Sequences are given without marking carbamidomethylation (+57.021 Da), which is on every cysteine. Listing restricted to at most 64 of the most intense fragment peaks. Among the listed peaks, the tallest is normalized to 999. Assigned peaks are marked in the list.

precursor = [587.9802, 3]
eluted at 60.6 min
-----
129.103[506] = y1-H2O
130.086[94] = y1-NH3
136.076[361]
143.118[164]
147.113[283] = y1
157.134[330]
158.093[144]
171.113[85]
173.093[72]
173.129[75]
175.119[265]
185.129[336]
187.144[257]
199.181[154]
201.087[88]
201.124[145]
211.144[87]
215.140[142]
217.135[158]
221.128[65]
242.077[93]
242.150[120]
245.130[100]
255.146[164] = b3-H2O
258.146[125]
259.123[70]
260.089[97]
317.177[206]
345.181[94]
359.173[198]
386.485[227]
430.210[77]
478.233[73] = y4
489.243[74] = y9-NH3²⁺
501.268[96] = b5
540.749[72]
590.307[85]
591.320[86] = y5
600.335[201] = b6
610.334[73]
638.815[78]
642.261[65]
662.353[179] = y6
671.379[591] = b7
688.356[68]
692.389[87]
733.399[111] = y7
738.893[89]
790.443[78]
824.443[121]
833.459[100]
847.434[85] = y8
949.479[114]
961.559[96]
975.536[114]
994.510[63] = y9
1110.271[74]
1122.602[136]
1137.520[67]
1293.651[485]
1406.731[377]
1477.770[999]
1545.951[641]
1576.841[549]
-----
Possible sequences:
  KGSDLVAPFNAALAEMK - 98%
Mods: none
Calculated mass: 1760.9131 Da
Precursor error: +3.2 ppm
Cleavages seen: 10 of 16
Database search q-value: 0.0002
Protein: ABC transporter, substrate-binding protein, family 3 (TPHV1_150011, A0A0B7GR98)
Measured neutral mass: 1760.919 Da
Residues whose order the peaks leave open: K1-L5, A14-M16

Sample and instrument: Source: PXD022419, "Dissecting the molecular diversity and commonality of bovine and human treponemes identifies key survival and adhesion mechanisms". Sample conditions: organism: Treponema phagedenis; material: cell pellet. enzyme=trypsin. The instrument was Q Exactive.